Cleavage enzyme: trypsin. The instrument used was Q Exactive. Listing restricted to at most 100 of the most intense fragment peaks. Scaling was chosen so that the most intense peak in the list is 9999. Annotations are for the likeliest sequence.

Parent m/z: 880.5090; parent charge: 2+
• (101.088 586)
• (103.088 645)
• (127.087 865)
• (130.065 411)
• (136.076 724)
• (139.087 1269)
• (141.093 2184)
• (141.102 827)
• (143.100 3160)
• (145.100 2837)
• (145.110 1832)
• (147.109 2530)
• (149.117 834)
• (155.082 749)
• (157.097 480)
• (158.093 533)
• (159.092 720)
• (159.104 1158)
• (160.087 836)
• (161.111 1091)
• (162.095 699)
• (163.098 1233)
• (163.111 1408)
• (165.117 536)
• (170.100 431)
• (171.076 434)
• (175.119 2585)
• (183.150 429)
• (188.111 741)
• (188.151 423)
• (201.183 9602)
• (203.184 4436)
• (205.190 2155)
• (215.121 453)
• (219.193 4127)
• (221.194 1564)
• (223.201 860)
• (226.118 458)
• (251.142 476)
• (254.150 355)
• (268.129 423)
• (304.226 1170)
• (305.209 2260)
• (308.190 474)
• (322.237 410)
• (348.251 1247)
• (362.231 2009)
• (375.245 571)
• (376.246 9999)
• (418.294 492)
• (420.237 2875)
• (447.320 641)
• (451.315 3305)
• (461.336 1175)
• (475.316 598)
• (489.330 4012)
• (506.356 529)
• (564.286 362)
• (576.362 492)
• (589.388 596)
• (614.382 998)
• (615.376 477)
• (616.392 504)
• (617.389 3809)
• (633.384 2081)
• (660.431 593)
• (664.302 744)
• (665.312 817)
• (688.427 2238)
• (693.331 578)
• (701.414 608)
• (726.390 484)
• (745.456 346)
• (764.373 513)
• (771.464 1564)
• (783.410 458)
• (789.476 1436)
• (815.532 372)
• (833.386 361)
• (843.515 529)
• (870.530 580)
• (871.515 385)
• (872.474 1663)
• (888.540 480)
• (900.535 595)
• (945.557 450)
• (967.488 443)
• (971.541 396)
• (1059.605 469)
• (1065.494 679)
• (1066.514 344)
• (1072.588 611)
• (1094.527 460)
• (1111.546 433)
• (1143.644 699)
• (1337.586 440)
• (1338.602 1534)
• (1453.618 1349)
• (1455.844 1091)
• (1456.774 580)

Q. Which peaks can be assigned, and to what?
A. 451.315 -> y1, 614.382 -> y2, 701.414 -> y3, 872.474 -> y5, 971.541 -> y6, 1072.588 -> y7, 376.246 -> b1, 489.330 -> b2, 617.389 -> b3, 688.427 -> b4, 789.476 -> b5, 888.540 -> b6, 945.557 -> b7, 1059.605 -> b8, 771.464 -> b5-H2O, 870.530 -> b6-H2O, 348.251 -> a1, 461.336 -> a2, 589.388 -> a3, 660.431 -> a4, 136.076 -> immonium Y, 305.209 -> tag ion

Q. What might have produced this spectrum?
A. [+304.2054]-ALQATVGNSYK[+304.2054] (prob. 0.99)
Likely co-fragmented peptide: [+304.2054]-DGSEASLEWSSER [z=2] - 175.119 -> y1, 564.286 -> b3, 664.302 -> y5, 693.331 -> b4, 764.373 -> b5, 1337.586 -> y12